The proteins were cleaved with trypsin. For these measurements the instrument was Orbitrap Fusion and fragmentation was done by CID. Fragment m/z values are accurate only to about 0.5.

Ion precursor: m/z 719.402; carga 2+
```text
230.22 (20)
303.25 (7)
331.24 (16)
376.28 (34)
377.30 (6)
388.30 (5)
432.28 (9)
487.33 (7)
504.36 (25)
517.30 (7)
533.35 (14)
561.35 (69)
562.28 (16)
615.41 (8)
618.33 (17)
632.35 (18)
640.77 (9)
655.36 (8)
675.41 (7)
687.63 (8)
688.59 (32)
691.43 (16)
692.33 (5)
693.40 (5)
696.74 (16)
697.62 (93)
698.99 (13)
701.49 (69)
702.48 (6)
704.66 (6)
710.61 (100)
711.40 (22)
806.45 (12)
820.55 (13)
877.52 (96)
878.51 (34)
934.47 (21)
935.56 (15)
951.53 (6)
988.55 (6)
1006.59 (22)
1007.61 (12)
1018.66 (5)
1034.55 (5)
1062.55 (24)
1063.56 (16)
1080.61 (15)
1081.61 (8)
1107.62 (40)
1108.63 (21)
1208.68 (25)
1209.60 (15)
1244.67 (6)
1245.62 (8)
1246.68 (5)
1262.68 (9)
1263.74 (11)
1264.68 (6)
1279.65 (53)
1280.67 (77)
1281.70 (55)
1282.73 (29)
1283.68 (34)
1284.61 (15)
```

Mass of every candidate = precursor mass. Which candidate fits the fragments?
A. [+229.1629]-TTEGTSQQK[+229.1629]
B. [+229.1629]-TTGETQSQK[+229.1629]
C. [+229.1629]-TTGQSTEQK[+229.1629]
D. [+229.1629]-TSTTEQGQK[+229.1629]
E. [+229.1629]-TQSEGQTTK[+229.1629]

Selected: A, [+229.1629]-TTEGTSQQK[+229.1629]. Matches among the b and y ions: 14 for A, 10 for B, 9 for C, 8 for D and 5 for E.

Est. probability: 99%
Peak annotations:
710.61	precursor-H2O^2
877.52	y6
561.35	b3
1107.62	y8
376.28	y1
878.51	y6+i
504.36	y2
1062.55	b8
1006.59	y7
1108.63	y8+i
934.47	b7
632.35	y3
618.33	b4
1063.56	b8+i
331.24	b1
691.43	a5
562.28	b3+i
935.56	b7+i
533.35	a3
820.55	y5
1007.61	y7+i
806.45	b6
432.28	b2
615.41	y3-NH3
303.25	a1
487.33	y2-NH3
988.55	y7-H2O
377.30	y1+i
1034.55	a8